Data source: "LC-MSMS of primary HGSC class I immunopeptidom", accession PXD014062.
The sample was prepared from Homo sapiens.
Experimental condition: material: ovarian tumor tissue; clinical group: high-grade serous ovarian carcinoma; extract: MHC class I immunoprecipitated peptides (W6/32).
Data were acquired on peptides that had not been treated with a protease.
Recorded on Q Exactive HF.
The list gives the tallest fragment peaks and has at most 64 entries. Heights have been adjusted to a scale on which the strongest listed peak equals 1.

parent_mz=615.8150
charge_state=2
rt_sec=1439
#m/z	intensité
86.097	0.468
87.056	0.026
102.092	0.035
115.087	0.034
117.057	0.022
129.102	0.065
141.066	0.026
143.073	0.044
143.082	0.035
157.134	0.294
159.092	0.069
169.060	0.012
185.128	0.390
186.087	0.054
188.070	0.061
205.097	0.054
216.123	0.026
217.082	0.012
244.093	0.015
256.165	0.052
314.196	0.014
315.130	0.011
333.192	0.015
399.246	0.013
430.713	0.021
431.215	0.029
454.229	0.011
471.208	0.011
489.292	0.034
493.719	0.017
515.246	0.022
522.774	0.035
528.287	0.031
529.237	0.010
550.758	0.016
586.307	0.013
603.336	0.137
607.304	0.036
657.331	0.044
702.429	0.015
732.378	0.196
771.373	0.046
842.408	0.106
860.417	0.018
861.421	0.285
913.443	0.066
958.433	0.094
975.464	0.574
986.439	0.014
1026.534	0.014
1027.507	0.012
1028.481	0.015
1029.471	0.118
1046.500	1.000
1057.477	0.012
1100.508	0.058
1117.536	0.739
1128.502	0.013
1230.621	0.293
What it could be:
* IAANEENRKW (prob. 99%)
Matched intensity: 87%; Backbone bonds with an ion: 9 of 9; Source protein: Adapter SH3BGRL (SH3BGRL, O75368); Residues: 39-48; Taxon: Homo sapiens; Precursor neutral mass: 1229.615 Da; Residues whose order the peaks leave open: none
Annotation:
  205.10 y1
  333.19 y2
  489.29 y3
  603.34 y4
  732.38 y5
  861.42 y6
  431.22 y6^2
  975.46 y7
  1046.50 y8
  1117.54 y9
  185.13 b2
  256.17 b3
  1026.53 b9
  586.31 y4-NH3
  958.43 y7-NH3
  1028.48 y8-H2O
  1029.47 y8-NH3
  515.25 y8-NH3^2
  1100.51 y9-NH3
  550.76 y9-NH3^2
  157.13 a2
  607.30 precursor-NH3^2
  1230.62 precursor
  115.09 AA-CO internal
  143.08 AA internal
  186.09 AN internal
  244.09 NE internal
  315.13 ANE internal
  399.25 NRK internal
  528.29 ENRK internal
  529.24 EENR internal
  86.10 imm. L/I
  87.06 imm. N
  159.09 imm. W